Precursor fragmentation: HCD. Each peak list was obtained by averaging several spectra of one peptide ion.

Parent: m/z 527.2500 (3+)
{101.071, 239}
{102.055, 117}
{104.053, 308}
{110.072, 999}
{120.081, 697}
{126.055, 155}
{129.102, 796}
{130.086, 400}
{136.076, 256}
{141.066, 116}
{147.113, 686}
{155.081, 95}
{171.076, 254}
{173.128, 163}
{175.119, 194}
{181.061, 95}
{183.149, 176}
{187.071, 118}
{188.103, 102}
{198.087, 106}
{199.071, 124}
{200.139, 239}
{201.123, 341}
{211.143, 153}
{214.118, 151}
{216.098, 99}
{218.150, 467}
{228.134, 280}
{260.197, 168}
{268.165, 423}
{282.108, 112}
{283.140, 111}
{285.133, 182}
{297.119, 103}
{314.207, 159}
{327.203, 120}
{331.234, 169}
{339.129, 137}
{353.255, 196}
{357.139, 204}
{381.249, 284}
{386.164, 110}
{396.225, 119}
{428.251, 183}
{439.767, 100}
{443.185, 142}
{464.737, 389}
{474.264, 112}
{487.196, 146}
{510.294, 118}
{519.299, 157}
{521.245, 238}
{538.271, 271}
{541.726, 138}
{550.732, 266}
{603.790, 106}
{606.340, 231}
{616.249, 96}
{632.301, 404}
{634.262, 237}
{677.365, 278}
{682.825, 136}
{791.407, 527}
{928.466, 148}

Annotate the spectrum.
[(147.113, "y1+ +K"), (218.150, "y2+ +A"), (331.234, "y3+ +L"), (519.299, "y5+ +GM"), (677.365, "y7+ +AS"), (791.407, "y8+ +N"), (928.466, "y9+ +H"), (464.737, "y9++"), (538.271, "y10++ +F"), (603.790, "y11++ +M"), (632.301, "y12++ +G"), (682.825, "y13++ +T"), (216.098, "b2+ +QS"), (129.102, "y1-H2O+"), (130.086, "y1-NH3+"), (200.139, "y2-H2O+"), (201.123, "y2-NH3+"), (314.207, "y3-NH3+"), (198.087, "b2-H2O+"), (199.071, "b2-NH3+"), (357.139, "b4-NH3+"), (487.196, "b5-H2O+"), (634.262, "b6-H2O+"), (386.164, "b7-H2O++"), (443.185, "b8-H2O++"), (550.732, "b11-H2O++"), (616.249, "b12-H2O++"), (101.071, "a1+"), (188.103, "a2+"), (521.245, "precursor-H2O+++"), (285.133, "internal FH"), (104.053, "imm M"), (110.072, "imm H"), (120.081, "imm F")]

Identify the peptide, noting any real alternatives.
1. QSTGMFHNASGMLAK, 0.99

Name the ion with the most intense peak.
Ion imm H is the peak at m/z 110.072: the immonium ion of histidine.

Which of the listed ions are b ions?
b2.

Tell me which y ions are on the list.
y1, y2, y3, y5, y7, y8, y9, y10, y11, y12 and y13.